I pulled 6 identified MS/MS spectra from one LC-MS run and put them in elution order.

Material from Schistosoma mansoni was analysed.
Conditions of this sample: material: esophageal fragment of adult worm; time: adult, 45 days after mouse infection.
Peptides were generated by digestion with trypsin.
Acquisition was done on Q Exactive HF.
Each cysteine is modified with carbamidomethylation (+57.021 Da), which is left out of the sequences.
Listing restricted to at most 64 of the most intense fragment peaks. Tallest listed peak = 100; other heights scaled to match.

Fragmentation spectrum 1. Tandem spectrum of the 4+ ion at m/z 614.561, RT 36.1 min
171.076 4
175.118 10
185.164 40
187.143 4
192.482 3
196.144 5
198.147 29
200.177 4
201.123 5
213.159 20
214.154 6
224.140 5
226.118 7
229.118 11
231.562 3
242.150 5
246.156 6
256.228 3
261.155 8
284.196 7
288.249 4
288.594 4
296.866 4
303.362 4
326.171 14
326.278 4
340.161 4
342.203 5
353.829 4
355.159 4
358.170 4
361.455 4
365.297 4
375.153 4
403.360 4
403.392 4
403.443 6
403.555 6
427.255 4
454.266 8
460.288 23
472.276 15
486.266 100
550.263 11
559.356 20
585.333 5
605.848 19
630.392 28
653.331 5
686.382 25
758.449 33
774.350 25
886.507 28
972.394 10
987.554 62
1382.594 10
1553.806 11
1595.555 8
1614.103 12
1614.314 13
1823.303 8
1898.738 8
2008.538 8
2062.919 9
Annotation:
| m/z | ion |
|---|---|
| 261.155 | y2+ |
| 486.266 | y4+ |
| 585.333 | y5+ |
| 686.382 | y6+ |
| 213.159 | b2+ |
| 284.196 | b3+ |
| 472.276 | b5+ |
| 454.266 | b5-H2O+ |
| 185.164 | a2+ |
| 340.161 | internal PQN |
| 355.159 | internal PAAD |
Proposed peptide: VIASTPAADKEEQDSNLTVPQNK (confidence 0.90)
Modified residues: none | Elemental formula: C103H171N29O40 | Bond coverage: 7 of 22 | Precursor neutral mass: 2454.215 Da
Probable second peptide in the scan: QLTQQAVTIAR, 2+, precursor 614.85. Ions: y1+ 175.118, b2+ 242.150, y2+ 246.156, y4+ 460.288, y5+ 559.356, y6+ 630.392, y7+ 758.449, y8+ 886.507, y9+ 987.554

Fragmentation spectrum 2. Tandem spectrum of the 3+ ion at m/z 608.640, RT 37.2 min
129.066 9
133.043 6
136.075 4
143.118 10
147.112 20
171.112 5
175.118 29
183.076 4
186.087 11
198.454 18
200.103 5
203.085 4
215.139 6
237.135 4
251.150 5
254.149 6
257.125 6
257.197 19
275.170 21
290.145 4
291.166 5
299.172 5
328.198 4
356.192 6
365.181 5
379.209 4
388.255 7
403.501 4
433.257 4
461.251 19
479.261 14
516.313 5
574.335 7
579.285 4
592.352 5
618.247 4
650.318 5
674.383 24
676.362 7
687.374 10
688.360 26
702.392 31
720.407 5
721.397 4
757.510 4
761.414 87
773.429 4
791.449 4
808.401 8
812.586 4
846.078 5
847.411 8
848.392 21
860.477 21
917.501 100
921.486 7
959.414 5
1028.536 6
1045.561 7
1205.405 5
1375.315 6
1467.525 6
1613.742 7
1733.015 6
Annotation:
| m/z | ion |
|---|---|
| 147.112 | y1+ |
| 275.170 | y3+ |
| 388.255 | y4+ |
| 516.313 | y5+ |
| 687.374 | y7+ |
| 847.411 | y8+ |
| 479.261 | b4+ |
| 592.352 | b5+ |
| 720.407 | b6+ |
| 791.449 | b7+ |
| 461.251 | b4-H2O+ |
| 574.335 | b5-H2O+ |
| 702.392 | b6-H2O+ |
| 773.429 | b7-H2O+ |
| 215.139 | a2+ |
| 257.125 | internal QAG |
| 379.209 | internal HIQ |
| 133.043 | Imm-C(cam) |
Proposed peptide: EIVHIQAGQCGNQIGAK selected as M+1 (confidence 0.90)
Modified residues: only the fixed ones | Elemental formula: C76H127N25O25S | Bond coverage: 10 of 16 | Precursor neutral mass: 1822.898 Da (M+1 peak)
Probable second peptide in the scan: VAQGVSGTIIDR, 2+, precursor 608.34. Ions: b2+ 171.112, y1+ 175.118, y2+ 290.145, b3+ 299.172, b4+ 356.192, y6+ 674.383, y7+ 761.414, y8+ 860.477, y9+ 917.501, y10+ 1045.561

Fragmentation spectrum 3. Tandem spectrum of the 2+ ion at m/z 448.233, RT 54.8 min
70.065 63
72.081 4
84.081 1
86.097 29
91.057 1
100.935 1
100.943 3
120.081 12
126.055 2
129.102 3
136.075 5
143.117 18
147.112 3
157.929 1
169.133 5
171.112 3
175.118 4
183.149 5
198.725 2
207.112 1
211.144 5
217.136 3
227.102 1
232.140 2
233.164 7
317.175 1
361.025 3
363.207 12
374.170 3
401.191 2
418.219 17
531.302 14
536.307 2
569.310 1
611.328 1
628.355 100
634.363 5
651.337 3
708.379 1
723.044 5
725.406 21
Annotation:
| m/z | ion |
|---|---|
| 147.112 | y1+ |
| 536.307 | y4+ |
| 651.337 | y5+ |
| 129.102 | y1-H2O+ |
| 217.136 | a2+ |
| 84.081 | Imm-K-NH3 |
| 86.097 | Imm-L/I |
| 120.081 | Imm-F |
Proposed peptide: LMDLFEK (confidence 0.90)
Modified residues: none | Elemental formula: C41H66N8O12S | Bond coverage: 3 of 6 | Precursor neutral mass: 894.451 Da
Probable second peptide in the scan: GLPPLWGR, 2+, precursor 448.26. Ions: b2+ 171.112, y1+ 175.118, y2+ 232.140, y3+ 418.219, y4+ 531.302, y5+ 628.355, y6+ 725.406

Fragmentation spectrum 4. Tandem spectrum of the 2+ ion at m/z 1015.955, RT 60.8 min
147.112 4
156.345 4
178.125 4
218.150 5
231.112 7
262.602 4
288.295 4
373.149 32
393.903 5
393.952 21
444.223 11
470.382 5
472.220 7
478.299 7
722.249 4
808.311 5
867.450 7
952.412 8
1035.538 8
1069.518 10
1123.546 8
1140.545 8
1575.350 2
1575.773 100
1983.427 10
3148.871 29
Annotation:
| m/z | ion |
|---|---|
| 147.112 | y1+ |
| 218.150 | y2+ |
| 478.299 | y4+ |
| 867.450 | y8+ |
| 1069.518 | y10+ |
| 1140.545 | y11+ |
| 373.149 | b3+ |
| 472.220 | b4+ |
| 231.112 | a2+ |
| 444.223 | a4+ |
Proposed peptide: [-17.0265]-QFNVSGQM[+15.9949]ASDSSSQFIAK (confidence 0.90)
Modified residues: cyclisation to pyroglutamate on the N-terminus and oxidation on M8 | Elemental formula: C86H131N23O32S | Bond coverage: 8 of 18 | Precursor neutral mass: 2029.895 Da

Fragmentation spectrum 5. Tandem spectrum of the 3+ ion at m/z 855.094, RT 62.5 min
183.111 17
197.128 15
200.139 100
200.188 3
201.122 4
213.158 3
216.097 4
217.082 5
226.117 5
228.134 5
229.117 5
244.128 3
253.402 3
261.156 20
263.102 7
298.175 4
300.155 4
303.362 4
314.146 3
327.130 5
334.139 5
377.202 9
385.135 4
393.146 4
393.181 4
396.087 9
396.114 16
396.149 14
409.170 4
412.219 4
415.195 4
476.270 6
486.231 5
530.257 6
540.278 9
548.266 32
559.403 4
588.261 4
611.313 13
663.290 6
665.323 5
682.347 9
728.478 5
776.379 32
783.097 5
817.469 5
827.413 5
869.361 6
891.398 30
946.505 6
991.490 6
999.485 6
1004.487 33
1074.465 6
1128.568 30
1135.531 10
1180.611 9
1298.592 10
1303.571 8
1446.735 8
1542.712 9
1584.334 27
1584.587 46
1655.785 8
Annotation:
| m/z | ion |
|---|---|
| 261.156 | y2+ |
| 548.266 | y5+ |
| 663.290 | y6+ |
| 776.379 | y7+ |
| 891.398 | y8+ |
| 1004.487 | y9+ |
| 1135.531 | y10+ |
| 1298.592 | y11+ |
| 228.134 | b2+ |
| 244.128 | y2-NH3+ |
| 530.257 | y5-H2O+ |
| 200.139 | a2+ |
| 183.111 | internal VT-H2O |
| 197.128 | internal PV |
| 201.122 | internal VT |
| 216.097 | internal TN |
| 229.117 | internal ID |
| 298.175 | internal PVT |
| 314.146 | internal NQA |
| 412.219 | internal PVTN |
| 415.195 | internal TNQA |
| 540.278 | internal PVTNQ |
| 611.313 | internal PVTNQA |
Proposed peptide: NIPVTNQAAIDKYMIDLDGTENK (confidence 0.90)
Modified residues: none | Elemental formula: C110H179N29O39S | Bond coverage: 9 of 22 | Precursor neutral mass: 2562.260 Da
Probable second peptide in the scan: ALDTQSFELEVVTEK, 2+, precursor 854.93. Ions: b3+ 300.155, y3+ 377.202, y4+ 476.270, y7+ 817.469, y8+ 946.505, y10+ 1180.611

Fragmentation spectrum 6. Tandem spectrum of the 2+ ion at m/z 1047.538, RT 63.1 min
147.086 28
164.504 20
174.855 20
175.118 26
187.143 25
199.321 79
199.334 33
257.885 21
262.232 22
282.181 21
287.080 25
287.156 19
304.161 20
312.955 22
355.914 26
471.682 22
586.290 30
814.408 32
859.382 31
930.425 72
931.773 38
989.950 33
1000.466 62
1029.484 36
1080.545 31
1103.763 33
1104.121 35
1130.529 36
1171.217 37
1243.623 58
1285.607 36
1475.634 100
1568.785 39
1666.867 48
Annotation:
| m/z | ion |
|---|---|
| 175.118 | y1+ |
| 586.290 | y5+ |
| 859.382 | y8+ |
| 930.425 | y9+ |
| 1029.484 | y10+ |
| 1243.623 | y12+ |
| 1568.785 | y15+ |
| 282.181 | b3-H2O+ |
Proposed peptide: ISVEPPDLTIVATGDGQEPR (confidence 0.90)
Modified residues: none | Elemental formula: C90H148N24O33 | Bond coverage: 7 of 19 | Precursor neutral mass: 2093.061 Da